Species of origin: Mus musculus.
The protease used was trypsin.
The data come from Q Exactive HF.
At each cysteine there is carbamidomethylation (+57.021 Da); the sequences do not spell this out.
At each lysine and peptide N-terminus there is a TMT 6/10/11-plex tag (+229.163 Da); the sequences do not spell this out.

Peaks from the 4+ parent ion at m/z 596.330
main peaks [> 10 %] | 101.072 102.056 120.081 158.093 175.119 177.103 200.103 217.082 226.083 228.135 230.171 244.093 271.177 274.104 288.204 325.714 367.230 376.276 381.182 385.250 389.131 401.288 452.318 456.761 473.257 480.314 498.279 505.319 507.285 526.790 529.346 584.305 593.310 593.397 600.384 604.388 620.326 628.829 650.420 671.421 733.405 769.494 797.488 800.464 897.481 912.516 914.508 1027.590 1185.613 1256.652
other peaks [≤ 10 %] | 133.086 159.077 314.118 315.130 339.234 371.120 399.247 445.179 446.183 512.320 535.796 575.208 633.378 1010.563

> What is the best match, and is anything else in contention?
1) HILGFDTGDAVLNEAAQILR, probability 99%

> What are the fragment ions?
175.12 (y(1)) | 288.20 (y(2)) | 401.29 (y(3)) | 529.35 (y(4)) | 600.38 (y(5)) | 671.42 (y(6)) | 800.46 (y(7)) | 914.51 (y(8)) | 1027.59 (y(9)) | 367.23 (b(1)) | 480.31 (b(2)) | 593.40 (b(3)) | 650.42 (b(4)) | 325.71 (b(4)++) | 797.49 (b(5)) | 399.25 (b(5)++) | 912.52 (b(6)) | 456.76 (b(6)++) | 507.29 (b(7)++) | 535.80 (b(8)++) | 1185.61 (b(9)) | 593.31 (b(9)++) | 1256.65 (b(10)) | 628.83 (b(10)++) | 158.09 (y(1)-NH3) | 271.18 (y(2)-NH3) | 512.32 (y(4)-NH3) | 897.48 (y(8)-NH3) | 1010.56 (y(9)-NH3) | 498.28 (b(7)-H2O++) | 526.79 (b(8)-H2O++) | 584.31 (b(9)-H2O++) | 339.23 (a(1)) | 452.32 (a(2)) | 769.49 (a(5)) | 159.08 (int TG) | 200.10 (int AQ) | 217.08 (int DT) | 226.08 (int NE-H2O) | 228.14 (int LN) | 244.09 (int NE) | 274.10 (int DTG) | 315.13 (int NEA) | 389.13 (int DTGD) | 101.07 (Imm-Q) | 102.06 (Imm-E) | 120.08 (Imm-F) | 230.17 (intact tag)

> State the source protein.
RNA transcription, translation and transport factor protein (RTRAF, Q9CQE8), residues 186 to 205.

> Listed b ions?
b1, b2, b3, b4, b5, b6, b7, b8, b9 and b10.

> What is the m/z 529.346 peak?
The peak at m/z 529.346 is y(4): the last 4 residues (QILR), charge 1+.